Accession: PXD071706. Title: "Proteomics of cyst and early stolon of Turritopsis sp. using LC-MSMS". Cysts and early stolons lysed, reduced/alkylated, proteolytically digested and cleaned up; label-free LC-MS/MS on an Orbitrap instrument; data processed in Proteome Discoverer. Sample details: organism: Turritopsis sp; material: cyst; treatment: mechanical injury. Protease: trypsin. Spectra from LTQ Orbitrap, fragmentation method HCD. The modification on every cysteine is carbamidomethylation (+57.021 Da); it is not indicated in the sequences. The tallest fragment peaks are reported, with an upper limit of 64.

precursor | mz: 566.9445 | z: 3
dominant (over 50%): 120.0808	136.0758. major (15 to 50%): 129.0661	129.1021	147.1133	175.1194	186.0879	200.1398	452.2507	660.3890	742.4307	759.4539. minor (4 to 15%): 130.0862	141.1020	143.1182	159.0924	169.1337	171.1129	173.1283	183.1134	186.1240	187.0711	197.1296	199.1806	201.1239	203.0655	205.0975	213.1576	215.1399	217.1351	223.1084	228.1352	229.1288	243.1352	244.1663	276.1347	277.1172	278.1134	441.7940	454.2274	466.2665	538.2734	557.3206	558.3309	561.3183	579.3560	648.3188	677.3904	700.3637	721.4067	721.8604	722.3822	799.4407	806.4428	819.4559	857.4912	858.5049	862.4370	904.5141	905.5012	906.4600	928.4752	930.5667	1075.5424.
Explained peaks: none
Top candidate: unassigned